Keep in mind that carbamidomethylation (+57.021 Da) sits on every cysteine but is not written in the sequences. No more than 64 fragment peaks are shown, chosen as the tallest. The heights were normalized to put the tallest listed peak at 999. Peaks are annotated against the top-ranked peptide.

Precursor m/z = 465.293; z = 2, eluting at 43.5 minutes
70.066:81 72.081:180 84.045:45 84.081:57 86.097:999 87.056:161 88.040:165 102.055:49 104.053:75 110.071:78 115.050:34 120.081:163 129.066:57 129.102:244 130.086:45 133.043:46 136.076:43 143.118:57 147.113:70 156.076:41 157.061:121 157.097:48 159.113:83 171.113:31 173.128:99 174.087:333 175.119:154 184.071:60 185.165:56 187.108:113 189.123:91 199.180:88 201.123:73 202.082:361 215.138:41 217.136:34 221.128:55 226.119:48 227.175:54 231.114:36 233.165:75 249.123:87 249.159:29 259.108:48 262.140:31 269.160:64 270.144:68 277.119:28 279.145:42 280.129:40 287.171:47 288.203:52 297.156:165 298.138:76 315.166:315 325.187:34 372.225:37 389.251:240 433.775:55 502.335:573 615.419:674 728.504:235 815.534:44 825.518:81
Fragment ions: 86.097 imm(L/I), 87.056 a1, 173.128 internal-SL-CO, 174.087 a2, 175.119 y1, 184.071 b2-H2O, 199.180 internal-LL-CO, 201.123 internal-SL, 202.082 b2, 215.138 internal-LT, 227.175 internal-LL, 287.171 a3, 288.203 y2, 297.156 b3-H2O, 298.138 b3-NH3, 315.166 b3, 372.225 y3-NH3, 389.251 y3, 502.335 y4, 615.419 y5, 728.504 y6, 815.534 y7
Assignment: NSLLLTLR
Conf.: 99%
Modified residues: none | Calculated mass: 928.5706 Da | Explained intensity: 63% | Observed mass: 928.571 Da | Order taken from the database: none

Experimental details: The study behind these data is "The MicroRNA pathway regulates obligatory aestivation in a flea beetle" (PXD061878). The biological source of the sample is Psylliodes chrysocephalus. Experimental condition: material: whole body, adult females (pool of 4). Digestion of the proteins employed trypsin. The measurements used Q Exactive as the mass spectrometer and HCD for fragmentation.